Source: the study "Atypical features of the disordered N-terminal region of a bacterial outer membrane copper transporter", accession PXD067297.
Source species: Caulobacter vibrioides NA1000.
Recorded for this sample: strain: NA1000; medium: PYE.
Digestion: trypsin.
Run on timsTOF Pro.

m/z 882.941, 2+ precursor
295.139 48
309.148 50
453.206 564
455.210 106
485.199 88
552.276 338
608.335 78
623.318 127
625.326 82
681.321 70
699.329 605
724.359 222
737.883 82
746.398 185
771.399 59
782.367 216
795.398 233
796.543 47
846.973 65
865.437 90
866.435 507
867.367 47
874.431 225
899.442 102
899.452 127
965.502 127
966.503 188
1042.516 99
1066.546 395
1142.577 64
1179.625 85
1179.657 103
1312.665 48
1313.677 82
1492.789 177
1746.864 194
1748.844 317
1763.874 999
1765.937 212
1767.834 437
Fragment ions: {"699.329": "b7", "453.206": "y4", "866.435": "y9", "1066.546": "y11", "552.276": "y5", "795.398": "y8", "874.431": "precursor-NH3++", "724.359": "y7", "782.367": "b8-H2O", "746.398": "y15++", "623.318": "y6", "965.502": "y10", "899.442": "b9", "485.199": "b5", "1179.625": "y12", "737.883": "y15-NH3++", "681.321": "b7-H2O", "1142.577": "b12", "1312.665": "b14"}
Interpretation: ASDPNTLTVAATAVPHAE, probability 99%
Modified residues: none
Calculated mass: 1763.8690 Da
Bonds covered: 11 of 17
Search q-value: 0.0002
Protein: Lipoprotein (CCNA_02747, A0A0H3CD03)
Residues: 29-46
Measured neutral mass: 1763.867 Da
Order not shown by the fragments: A1-D3, P4-N5, P15-E18